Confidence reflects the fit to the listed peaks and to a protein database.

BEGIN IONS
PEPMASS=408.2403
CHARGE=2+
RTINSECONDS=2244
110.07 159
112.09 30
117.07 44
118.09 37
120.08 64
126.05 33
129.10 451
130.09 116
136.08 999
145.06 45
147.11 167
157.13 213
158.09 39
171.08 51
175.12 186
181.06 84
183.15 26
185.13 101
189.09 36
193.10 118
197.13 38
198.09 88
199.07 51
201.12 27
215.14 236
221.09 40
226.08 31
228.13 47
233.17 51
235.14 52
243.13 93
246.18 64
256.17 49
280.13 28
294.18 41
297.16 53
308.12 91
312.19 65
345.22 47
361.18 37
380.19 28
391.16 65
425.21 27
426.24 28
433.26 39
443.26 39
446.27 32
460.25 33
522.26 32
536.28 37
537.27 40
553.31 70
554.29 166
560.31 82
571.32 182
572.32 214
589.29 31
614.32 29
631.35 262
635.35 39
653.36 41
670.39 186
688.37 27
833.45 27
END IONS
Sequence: ALANTVAR
Certainty: good
Modifications: none | Formula: C34H62N12O11 | Monoisotopic mass: 814.4661 Da | Intensity explained: 18% | Bonds covered: 5 of 7 | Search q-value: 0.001 | Protein: Aminotransferase class V-fold PLP-dependent enzyme (GQ588_14475, A0A857DK66) | Protein positions: 70-77 | Organism: Dehalobacter restrictus | Measured neutral mass: 814.466 Da | Stretches of unproven order: A1-L2, V6-A7
Peak labels: 175.12 y1, 345.22 y3, 446.27 y4, 560.31 y5, 631.35 y6, 185.13 b2, 256.17 b3, 158.09 y1-NH3, 614.32 y6-NH3, 157.13 a2, 112.09 imm. R-NH3

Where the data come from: organism=Dehalobacter restrictus. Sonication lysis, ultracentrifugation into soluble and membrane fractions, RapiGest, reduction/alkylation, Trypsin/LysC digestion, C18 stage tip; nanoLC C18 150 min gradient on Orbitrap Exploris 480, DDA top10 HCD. Peptides were generated by digestion with trypsin. The spectra come from Orbitrap Exploris 480, and fragmentation was by HCD.